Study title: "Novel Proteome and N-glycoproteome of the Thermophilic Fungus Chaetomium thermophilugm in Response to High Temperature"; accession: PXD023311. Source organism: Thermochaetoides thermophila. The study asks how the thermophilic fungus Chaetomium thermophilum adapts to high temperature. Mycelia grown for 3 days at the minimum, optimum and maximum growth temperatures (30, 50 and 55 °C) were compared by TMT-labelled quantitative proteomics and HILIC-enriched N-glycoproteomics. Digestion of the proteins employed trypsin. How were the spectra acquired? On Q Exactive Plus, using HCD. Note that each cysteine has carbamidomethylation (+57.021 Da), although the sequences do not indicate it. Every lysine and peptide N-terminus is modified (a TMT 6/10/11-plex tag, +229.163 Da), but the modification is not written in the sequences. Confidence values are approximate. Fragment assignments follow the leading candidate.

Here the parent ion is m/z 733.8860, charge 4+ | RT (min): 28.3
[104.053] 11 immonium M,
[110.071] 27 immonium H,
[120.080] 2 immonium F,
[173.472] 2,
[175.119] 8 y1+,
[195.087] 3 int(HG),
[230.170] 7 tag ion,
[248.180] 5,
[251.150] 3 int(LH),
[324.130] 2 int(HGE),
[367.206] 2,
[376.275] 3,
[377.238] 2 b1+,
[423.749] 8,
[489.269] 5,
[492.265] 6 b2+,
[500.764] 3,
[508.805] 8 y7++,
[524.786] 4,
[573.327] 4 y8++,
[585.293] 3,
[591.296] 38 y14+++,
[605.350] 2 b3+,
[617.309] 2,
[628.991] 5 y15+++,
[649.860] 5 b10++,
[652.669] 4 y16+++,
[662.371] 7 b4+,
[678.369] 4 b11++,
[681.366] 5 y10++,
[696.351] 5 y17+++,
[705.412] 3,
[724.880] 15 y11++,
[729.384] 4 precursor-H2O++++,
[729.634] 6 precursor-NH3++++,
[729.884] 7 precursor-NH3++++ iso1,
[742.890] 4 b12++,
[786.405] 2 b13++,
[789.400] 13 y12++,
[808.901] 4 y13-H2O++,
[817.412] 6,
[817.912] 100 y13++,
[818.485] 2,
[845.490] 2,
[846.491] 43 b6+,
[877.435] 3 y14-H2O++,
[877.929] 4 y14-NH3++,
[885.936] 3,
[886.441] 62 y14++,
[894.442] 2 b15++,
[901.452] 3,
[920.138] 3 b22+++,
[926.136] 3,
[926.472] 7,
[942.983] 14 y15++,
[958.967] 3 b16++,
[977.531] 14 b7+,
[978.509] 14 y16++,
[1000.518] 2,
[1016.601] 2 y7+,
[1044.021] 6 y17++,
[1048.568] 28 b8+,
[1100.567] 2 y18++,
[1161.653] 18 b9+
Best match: FDLGALMALHGESSEEAGQKVER
Estimated confidence: almost certain, 99%
Modifications: only the fixed ones
Matched intensity: 89%
Bond coverage: 16 of 22
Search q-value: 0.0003
Taxon: Chaetomium thermophilum
Residues the ladder does not order: S14-E15, A17-E22